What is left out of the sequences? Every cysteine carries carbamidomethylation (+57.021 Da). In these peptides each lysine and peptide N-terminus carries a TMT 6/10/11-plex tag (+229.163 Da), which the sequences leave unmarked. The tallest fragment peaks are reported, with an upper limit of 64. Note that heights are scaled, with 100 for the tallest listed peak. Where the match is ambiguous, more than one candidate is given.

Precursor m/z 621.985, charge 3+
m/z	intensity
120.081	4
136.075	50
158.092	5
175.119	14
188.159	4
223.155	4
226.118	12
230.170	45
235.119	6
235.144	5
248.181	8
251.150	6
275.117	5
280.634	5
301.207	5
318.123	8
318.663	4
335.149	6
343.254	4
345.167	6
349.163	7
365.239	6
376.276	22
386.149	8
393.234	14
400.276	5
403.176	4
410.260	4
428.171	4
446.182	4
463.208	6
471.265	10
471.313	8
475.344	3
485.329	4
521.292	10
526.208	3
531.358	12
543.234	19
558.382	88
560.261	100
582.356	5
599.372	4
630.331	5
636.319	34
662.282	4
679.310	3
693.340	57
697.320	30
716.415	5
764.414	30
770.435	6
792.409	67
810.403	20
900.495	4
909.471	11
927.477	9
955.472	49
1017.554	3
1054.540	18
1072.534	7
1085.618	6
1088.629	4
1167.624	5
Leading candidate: YQDGVYVLHPQCR (secure, 99%)
Backbone bonds with an ion: 12 of 12; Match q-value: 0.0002; From protein: Protein SERAC1 (Serac1, A0ABK0L0E4); Observed mass: 1862.933 Da
Peaks accounted for: imm Y 136.075 | y1-NH3+ 158.092 | y1+ 175.119 | int. LH-CO 223.155 | int. PQ 226.118 | intact tag 230.170 | int. HP 235.119 | int. LH 251.150 | y4++ 280.634 | y2-NH3+ 318.123 | y2+ 335.149 | y5++ 349.163 | a1+ 365.239 | int. PQC 386.149 | b1+ 393.234 | y3-NH3+ 446.182 | y3+ 463.208 | b2+ 521.292 | y4-NH3+ 543.234 | y4+ 560.261 | b3+ 636.319 | b4+ 693.340 | y5+ 697.320 | a5+ 764.414 | b5+ 792.409 | y6+ 810.403 | y7+ 909.471 | a6+ 927.477 | b6+ 955.472 | b7+ 1054.540 | y8+ 1072.534 | b8+ 1167.624

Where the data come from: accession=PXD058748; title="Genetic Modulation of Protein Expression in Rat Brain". The sample was taken from Rattus norvegicus. Experimental condition: material: whole brain. Peptides were produced with trypsin as the protease. Instrument: Orbitrap Fusion, HCD.